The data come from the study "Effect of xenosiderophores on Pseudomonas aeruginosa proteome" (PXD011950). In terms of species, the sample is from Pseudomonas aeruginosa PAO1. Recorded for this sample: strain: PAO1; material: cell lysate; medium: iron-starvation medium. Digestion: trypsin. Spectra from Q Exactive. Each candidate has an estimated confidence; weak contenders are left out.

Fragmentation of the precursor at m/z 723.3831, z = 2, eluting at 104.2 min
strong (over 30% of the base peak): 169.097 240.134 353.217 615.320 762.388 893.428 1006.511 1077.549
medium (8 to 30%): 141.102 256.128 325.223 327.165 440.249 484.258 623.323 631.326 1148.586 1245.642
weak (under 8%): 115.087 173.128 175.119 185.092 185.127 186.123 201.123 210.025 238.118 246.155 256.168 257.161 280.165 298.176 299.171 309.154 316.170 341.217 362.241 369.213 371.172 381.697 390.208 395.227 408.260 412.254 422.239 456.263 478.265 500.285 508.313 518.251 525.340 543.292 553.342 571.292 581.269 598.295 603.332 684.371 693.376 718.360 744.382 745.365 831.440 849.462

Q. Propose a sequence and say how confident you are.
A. ISPAALMFPQGSAR
How sure: 0.99
Alternative assignments: none

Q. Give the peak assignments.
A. {"y1": 175.119, "y2": 246.155, "y4": 390.208, "y6": 615.320, "y7": 762.388, "y7^2": 381.697, "y8": 893.428, "y9": 1006.511, "y10": 1077.549, "y11": 1148.586, "y12": 1245.642, "y12^2": 623.323, "b2": 201.123, "b3": 298.176, "b4": 369.213, "b5": 440.249, "b7": 684.371, "b8": 831.440, "y6-17": 598.295, "y7-18": 744.382, "y7-17": 745.365, "b3-18": 280.165, "b5-18": 422.239, "a2": 173.128, "a4": 341.217, "a5": 412.254, "int. PA-28": 141.102, "int. PA": 169.097, "int. SP": 185.092, "int. AL": 185.127, "int. SPA-18": 238.118, "int. PAA": 240.134, "int. SPA": 256.128, "int. ALM": 316.170, "int. SPAA": 327.165, "int. PAAL": 353.217, "int. PAALM": 484.258, "int. PAALMF": 631.326}

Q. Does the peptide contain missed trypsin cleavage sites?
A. No.

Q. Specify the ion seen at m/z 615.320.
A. At m/z 615.320: y6, corresponding to the last 6 residues (PQGSAR), charge 1+.